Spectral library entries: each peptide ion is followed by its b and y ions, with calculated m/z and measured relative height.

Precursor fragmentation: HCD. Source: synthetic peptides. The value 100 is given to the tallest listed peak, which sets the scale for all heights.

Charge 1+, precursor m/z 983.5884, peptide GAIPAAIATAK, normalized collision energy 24
390.235 : 31 "y4",
481.277 : 32 "b6",
503.319 : 15 "y5",
574.356 : 11 "y6",
594.361 : 39 "b7",
665.398 : 39 "b8",
742.446 : 100 "y8",
766.446 : 31 "b9",
837.483 : 65 "b10"

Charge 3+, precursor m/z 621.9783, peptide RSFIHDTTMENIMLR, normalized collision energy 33
175.119 : 100 "y1",
288.203 : 16 "y2",
321.180 : 43 "b5++",
378.693 : 70 "b6++",
419.243 : 19 "y3",
429.217 : 44 "b7++",
504.293 : 72 "b4",
641.352 : 32 "b5",
646.370 : 35 "y5",
756.379 : 21 "b6",
775.413 : 69 "y6",
906.454 : 34 "y7",
1007.501 : 44 "y8",
1108.549 : 35 "y9",
1223.576 : 20 "y10"

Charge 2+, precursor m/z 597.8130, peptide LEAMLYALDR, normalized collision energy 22
175.119 : 14 "y1",
243.134 : 76 "b2",
290.146 : 12 "y2",
314.171 : 38 "b3",
445.212 : 22 "b4",
474.267 : 25 "y4",
558.296 : 18 "b5",
637.330 : 77 "y5",
721.359 : 10 "b6",
750.414 : 50 "y6",
881.455 : 32 "y7",
952.492 : 100 "y8",
1081.535 : 16 "y9"

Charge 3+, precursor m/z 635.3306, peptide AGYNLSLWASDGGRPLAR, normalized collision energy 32
129.066 : 3 "b2",
175.119 : 11 "y1",
292.129 : 4 "b3",
363.722 : 50 "y7++",
406.172 : 6 "b4",
421.236 : 9 "y8++",
456.293 : 7 "y4",
464.752 : 9 "y9++",
500.270 : 22 "y10++",
519.256 : 6 "b5",
593.310 : 57 "y11++",
606.288 : 2 "b6",
649.852 : 36 "y12++",
693.368 : 100 "y13++",
726.437 : 9 "y7",
749.910 : 32 "y14++",
806.931 : 25 "y15++",
888.463 : 4 "y16++",
916.974 : 3 "y17++"

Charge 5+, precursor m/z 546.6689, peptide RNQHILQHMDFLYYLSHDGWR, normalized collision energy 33
175.119 : 16 "y1",
268.638 : 25 "b4++",
271.151 : 7 "b2",
325.180 : 24 "b5++",
335.656 : 35 "y5++",
343.190 : 9 "b8+++",
379.172 : 26 "y6++",
381.722 : 12 "b6++",
386.870 : 4 "b9+++",
399.210 : 33 "b3",
418.220 : 60 "y3",
425.212 : 100 "b10+++",
435.714 : 22 "y7++",
445.751 : 38 "b7++",
474.235 : 17 "b11+++",
511.930 : 5 "b12+++",
514.281 : 37 "b8++",
517.246 : 36 "y8++",
533.247 : 55 "y4",
536.269 : 62 "b4",
579.801 : 6 "b9++",
598.778 : 41 "y9++",
613.947 : 9 "y14+++",
637.315 : 69 "b10++",
649.353 : 12 "b5",
655.320 : 17 "y10++",
670.306 : 38 "y5",
710.849 : 57 "b11++",
728.854 : 9 "y11++",
732.023 : 5 "y17+++",
757.338 : 74 "y6",
762.437 : 17 "b6",
767.391 : 44 "b12++",
786.367 : 14 "y12++",
848.922 : 25 "b13++",
852.406 : 7 "b20+++",
870.422 : 38 "y7",
890.495 : 28 "b7",
1033.485 : 21 "y8",
1196.548 : 13 "y9",
1309.632 : 4 "y10"